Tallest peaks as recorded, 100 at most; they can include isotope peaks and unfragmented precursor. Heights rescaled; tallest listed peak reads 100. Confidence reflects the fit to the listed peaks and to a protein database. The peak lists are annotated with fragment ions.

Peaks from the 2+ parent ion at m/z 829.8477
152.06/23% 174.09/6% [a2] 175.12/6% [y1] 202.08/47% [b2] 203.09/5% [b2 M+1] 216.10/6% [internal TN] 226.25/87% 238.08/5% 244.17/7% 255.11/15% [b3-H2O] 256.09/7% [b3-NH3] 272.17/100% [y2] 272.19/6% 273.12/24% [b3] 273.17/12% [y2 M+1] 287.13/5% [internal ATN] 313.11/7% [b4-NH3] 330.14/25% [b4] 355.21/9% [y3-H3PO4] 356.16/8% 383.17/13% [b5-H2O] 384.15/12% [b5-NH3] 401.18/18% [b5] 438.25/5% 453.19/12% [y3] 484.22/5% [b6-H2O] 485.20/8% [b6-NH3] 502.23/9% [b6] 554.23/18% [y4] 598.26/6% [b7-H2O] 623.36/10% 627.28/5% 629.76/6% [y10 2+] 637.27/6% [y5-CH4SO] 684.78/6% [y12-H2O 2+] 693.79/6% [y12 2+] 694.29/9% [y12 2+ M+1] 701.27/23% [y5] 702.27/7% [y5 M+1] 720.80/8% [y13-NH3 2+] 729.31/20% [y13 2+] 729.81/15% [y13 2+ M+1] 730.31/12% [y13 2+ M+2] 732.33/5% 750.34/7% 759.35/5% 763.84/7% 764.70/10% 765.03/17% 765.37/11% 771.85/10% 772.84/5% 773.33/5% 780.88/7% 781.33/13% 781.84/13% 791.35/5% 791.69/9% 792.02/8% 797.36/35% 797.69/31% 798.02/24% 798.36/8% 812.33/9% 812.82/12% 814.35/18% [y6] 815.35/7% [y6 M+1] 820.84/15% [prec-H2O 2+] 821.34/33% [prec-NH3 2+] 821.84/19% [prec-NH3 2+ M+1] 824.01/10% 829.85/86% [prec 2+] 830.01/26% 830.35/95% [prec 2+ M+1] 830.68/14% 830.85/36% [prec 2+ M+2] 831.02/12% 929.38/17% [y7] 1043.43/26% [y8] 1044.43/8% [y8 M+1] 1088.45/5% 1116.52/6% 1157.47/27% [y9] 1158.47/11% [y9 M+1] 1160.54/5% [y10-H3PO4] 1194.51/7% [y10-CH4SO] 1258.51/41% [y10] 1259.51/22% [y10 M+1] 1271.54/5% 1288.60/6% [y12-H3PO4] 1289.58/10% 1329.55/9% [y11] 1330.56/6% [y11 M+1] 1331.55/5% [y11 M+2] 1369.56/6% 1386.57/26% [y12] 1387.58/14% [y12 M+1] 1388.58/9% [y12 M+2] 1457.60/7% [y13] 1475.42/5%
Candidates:
1. NSAGATNNDIM[Oxidation]TT[Phospho]PR [0.99]
Modifications: oxidation on M11 and phosphorylation on T13
Elemental formula: C61H104N21O29PS
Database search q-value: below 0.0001
Residues the ladder does not order: N1-S2

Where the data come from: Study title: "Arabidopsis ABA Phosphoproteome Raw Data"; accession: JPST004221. Organism: Arabidopsis thaliana. Sample details: strain: Col-0; genotype: wild type; material: root; treatment: abscisic acid (ABA); dose: 50 µM; time: 0 min; extract: phosphopeptide enrichment (HAMMOC). enzyme=trypsin. For these measurements the instrument was Q Exactive and fragmentation was done by HCD.